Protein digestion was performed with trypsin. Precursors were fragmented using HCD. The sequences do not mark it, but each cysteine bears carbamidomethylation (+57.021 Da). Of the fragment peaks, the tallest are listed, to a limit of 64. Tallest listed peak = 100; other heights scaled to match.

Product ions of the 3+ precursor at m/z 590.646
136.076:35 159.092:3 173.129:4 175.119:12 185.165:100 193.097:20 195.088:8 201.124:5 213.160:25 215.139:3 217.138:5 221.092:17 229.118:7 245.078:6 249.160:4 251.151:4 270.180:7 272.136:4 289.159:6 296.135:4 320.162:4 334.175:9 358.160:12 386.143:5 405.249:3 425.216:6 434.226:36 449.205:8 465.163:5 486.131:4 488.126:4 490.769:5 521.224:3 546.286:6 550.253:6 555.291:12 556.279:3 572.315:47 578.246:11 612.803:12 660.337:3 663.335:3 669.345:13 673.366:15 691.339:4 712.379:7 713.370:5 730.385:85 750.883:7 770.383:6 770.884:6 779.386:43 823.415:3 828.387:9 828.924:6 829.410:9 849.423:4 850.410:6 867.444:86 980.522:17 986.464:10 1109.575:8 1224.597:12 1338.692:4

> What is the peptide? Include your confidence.
#1 LVGYLDEIHGTPSVNR [secure]

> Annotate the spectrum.
185.165 a2
867.444 y8
730.385 y7
572.315 y5
779.386 y14++
434.226 y8++
136.076 Y immonium
213.160 b2
193.097 GY-CO internal
980.522 y9
221.092 GY internal
673.366 y6
669.345 y12++
358.160 LDE internal
1224.597 y11
175.119 y1
612.803 y11++
555.291 y10++
334.175 GYL internal
449.205 GYLD internal
1109.575 y10
195.088 HG internal
712.379 y7-H2O
270.180 b3
229.118 LD internal
750.883 y13++
425.216 y8-H2O++
546.286 y10-H2O++
850.410 y8-NH3
245.078 DE internal
770.884 y14-H2O++ isotope
828.924 y15++
289.159 y2
770.383 y14-H2O++
490.769 y9++
201.124 LD-CO internal
251.151 IH internal
296.135 HGT internal
272.136 y2-NH3
320.162 VGY internal
660.337 y12-H2O++
521.224 YLDE internal

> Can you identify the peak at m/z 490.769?
Ion: y9++. m/z: 490.769. Corresponds to the last 9 residues (IHGTPSVNR), charge 2+.

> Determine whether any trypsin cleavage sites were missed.
No, none.